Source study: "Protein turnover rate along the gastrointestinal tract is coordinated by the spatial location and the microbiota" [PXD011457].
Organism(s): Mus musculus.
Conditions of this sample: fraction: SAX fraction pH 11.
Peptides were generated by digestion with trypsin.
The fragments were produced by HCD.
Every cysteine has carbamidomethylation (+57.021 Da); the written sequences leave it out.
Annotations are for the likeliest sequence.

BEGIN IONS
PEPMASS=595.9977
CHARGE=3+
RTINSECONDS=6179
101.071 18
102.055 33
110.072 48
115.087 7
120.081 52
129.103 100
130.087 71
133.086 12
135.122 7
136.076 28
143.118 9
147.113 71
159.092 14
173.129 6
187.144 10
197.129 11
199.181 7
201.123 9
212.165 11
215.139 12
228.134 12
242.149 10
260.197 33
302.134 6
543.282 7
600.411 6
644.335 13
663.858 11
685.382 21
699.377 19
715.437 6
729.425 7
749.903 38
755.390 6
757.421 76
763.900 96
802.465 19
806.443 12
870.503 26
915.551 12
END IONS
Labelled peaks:
147.113 → y1
260.197 → y2
543.282 → b9²⁺
663.858 → b11²⁺
699.377 → b12²⁺
763.900 → b13²⁺
129.103 → y1-H2O
130.087 → y1-NH3
755.390 → b13-NH3²⁺
101.071 → Q immonium
102.055 → E immonium
Candidate sequences:
1) NSLRSEIERLQAEIK, highly likely
Theoretical neutral mass: 1784.9745 Da
Explained intensity: 48%
Bond coverage: 5 of 14
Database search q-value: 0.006
Taxon: Mus musculus
Precursor neutral mass: 1784.971 Da
Order not shown by the fragments: N1-R9, L10-Q11
Likely interfering peptide: ISRGTIEILSDVQLIK [z=3] - b2 201.123, y5 600.411, y6 715.437, b7 757.421, y7 802.465, b8 870.503, y8 915.551